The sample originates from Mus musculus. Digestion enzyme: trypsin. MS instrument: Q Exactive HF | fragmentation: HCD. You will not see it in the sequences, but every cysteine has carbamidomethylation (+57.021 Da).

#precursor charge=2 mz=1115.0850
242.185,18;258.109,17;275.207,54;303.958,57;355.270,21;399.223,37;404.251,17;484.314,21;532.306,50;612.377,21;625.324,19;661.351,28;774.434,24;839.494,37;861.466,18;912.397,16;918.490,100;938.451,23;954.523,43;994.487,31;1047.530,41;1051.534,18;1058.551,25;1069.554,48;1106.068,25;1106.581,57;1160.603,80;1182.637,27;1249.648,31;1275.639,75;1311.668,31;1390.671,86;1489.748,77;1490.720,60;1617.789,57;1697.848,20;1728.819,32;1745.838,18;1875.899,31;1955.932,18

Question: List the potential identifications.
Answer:
1. IKLEQQVDDLEGSLEQEKK, confident

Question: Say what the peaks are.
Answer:
918.490: y8
1390.671: y12
1160.603: y10
1489.748: y13
1275.639: y11
1106.581: precursor-NH3²⁺
1617.789: y14
275.207: y2
532.306: y4
1069.554: b9
954.523: b8
1047.530: y9
839.494: b7
1728.819: y15-NH3
1311.668: b11
994.487: y17²⁺
661.351: y5
1182.637: b10
1058.551: y18²⁺
1106.068: precursor-H2O²⁺
774.434: y6
612.377: b5
355.270: b3
484.314: b4
1697.848: b15
861.466: y7
242.185: b2
1051.534: b9-H2O
1745.838: y15
404.251: y3
258.109: internal EQ

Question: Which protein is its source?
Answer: Myosin-2 (Myh2, G3UW82), residues 1032 to 1050 (not unique: other genes encoding it, 1).

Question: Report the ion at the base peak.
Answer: The ion y8 gives the peak at m/z 918.490; it corresponds to the last 8 residues (GSLEQEKK), charge 1+.